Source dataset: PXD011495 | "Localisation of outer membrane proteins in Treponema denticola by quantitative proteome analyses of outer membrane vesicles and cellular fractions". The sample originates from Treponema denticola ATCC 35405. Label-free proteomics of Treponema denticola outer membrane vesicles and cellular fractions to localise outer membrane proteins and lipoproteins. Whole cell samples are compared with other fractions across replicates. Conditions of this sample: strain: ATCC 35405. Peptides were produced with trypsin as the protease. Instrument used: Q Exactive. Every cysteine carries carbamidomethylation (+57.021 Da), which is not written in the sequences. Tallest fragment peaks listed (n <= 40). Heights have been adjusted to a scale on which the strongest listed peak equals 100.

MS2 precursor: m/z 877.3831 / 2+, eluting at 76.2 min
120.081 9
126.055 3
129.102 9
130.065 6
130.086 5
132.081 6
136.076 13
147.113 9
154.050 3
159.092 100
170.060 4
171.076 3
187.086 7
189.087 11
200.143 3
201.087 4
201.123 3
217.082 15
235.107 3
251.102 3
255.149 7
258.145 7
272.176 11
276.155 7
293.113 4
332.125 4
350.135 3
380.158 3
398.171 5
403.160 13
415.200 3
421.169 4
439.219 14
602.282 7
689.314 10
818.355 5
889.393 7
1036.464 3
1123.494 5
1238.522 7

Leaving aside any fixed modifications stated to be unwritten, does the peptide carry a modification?
No.

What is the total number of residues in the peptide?
It has 14 residues.

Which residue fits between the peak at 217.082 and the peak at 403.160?
Observed 186.078, residue mass 186.079, matched to tryptophan (W).

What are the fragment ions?
y1 +K = 147.113, y2 +E = 276.155, y3 +Y = 439.219, y4 +Y = 602.282, y5 +S = 689.314, y6 +E = 818.355, y7 +A = 889.393, y8 +F = 1036.464, y9 +S = 1123.494, y10 +D = 1238.522, b2 +SE = 217.082, b3 +W = 403.160, y1-H2O = 129.102, y1-NH3 = 130.086, y2-H2O = 258.145, a2 = 189.087, int(AE) = 201.087, int(SF) = 235.107, int(SY) = 251.102, int(YE) = 293.113, int(DSF-H2O) = 332.125, int(DSF) = 350.135, int(WLD) = 415.200, int(DSFA) = 421.169, immonium F = 120.081, immonium Y = 136.076, immonium W = 159.092

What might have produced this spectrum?
1) SEWLDSFAESYYEK (prob. 99%)

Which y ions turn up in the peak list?
y1, y2, y3, y4, y5, y6, y7, y8, y9 and y10.

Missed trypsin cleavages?
No, none.